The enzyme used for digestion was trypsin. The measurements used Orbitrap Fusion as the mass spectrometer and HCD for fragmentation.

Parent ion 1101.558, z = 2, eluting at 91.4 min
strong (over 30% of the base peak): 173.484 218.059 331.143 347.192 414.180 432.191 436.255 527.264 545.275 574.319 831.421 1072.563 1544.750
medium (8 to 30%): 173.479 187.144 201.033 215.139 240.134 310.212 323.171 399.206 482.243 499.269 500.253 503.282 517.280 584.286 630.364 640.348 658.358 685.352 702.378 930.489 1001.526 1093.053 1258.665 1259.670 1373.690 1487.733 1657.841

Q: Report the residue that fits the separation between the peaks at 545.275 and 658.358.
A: The spacing of 113.083 matches leucine or isoleucine (L/I), whose residue mass is 113.084.

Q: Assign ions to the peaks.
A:
347.192 → y3
503.282 → y5
574.319 → y6
702.378 → y7
831.421 → y8
930.489 → y9
1001.526 → y10
1072.563 → y11
1258.665 → y13
1373.690 → y14
1487.733 → y16
1544.750 → y17
1657.841 → y18
218.059 → b2
331.143 → b3
432.191 → b4
545.275 → b5
658.358 → b6
685.352 → y7-NH3
414.180 → b4-H2O
527.264 → b5-H2O
640.348 → b6-H2O
517.280 → a5
630.364 → a6
1093.053 → p-NH3²⁺
187.144 → internal IT-CO
215.139 → internal IT
1259.670 → y13+i

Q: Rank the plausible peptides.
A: GC(+57.02)ITIIGGGDSVAAVEQAGVAEK
Confidence: 0.99

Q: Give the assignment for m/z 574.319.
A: m/z 574.319 corresponds to y6, i.e. the last 6 residues (AGVAEK), charge 1+.